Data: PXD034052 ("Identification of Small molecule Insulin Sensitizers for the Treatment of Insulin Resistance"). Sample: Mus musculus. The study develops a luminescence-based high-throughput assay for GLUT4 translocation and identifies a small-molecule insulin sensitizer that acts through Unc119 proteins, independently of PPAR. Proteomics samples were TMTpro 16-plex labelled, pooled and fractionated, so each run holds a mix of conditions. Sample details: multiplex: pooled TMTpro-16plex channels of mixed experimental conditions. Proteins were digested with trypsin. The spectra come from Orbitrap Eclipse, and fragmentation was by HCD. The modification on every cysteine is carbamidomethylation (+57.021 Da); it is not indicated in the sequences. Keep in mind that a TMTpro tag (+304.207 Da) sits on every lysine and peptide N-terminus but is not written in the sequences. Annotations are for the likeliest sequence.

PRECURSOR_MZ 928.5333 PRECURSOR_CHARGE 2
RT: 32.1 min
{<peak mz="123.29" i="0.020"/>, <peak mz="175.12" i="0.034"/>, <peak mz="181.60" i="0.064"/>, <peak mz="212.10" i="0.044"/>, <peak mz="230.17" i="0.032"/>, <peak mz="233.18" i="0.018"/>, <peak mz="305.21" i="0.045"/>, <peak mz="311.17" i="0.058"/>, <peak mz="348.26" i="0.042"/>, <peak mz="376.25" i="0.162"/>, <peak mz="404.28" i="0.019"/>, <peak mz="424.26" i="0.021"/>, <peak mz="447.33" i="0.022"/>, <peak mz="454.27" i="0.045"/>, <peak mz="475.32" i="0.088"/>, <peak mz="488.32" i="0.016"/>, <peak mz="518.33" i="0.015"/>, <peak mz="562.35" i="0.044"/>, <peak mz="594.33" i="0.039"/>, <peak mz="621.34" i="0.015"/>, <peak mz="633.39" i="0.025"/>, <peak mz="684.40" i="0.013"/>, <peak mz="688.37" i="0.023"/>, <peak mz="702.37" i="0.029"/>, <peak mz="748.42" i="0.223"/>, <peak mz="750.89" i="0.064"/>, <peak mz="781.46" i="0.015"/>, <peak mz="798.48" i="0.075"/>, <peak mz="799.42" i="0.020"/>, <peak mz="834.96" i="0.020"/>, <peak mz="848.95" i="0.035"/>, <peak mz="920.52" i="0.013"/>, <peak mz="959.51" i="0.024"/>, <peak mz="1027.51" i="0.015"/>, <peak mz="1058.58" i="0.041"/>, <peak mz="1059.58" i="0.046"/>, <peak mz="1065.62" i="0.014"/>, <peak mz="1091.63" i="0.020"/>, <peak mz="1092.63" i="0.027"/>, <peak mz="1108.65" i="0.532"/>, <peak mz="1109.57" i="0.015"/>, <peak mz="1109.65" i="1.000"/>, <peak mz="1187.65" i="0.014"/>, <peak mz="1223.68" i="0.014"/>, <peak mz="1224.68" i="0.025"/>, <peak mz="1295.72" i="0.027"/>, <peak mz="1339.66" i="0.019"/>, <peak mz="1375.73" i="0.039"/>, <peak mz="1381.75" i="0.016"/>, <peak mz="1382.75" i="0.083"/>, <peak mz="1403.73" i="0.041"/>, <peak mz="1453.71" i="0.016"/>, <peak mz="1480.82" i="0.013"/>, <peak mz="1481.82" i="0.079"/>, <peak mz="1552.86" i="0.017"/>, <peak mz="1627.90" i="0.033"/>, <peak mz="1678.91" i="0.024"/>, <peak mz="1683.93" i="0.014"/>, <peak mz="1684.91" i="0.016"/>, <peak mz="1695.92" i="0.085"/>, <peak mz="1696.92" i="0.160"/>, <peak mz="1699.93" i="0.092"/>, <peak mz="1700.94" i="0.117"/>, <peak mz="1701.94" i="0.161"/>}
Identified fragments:
175.12  y1
488.32  y4
798.48  y7
1108.65  y10
1223.68  y11
1381.75  y13
1480.82  y14
376.25  b1
475.32  b2
562.35  b3
633.39  b4
748.42  b5
959.51  b7
1058.58  b8
1481.82  b12
684.40  y6-NH3
781.46  y7-NH3
1091.63  y10-NH3
348.26  a1
447.33  a2
311.17  int. PNV
424.26  int. PNVI
621.34  int. PNVPNV
305.21  whole tag
1059.58  b8 isotope
1092.63  y10-NH3 isotope
Putative peptide: AVSADPNVPNVIVTR
Estimated confidence: almost certain
Alternatives: none in contention
Formula: C75[13C]7H139N21[15N]2O25; Calculated mass: 1855.0488 Da; Precursor mass error: +1.7 ppm; Backbone bonds with an ion: 10 of 14; From protein: Rho GDP-dissociation inhibitor 1 (Arhgdia, Q99PT1); Protein's organism: Mus musculus; Precursor neutral mass: 1855.052 Da; Stretches of unproven order: P6-N7, P9-V11, V13-T14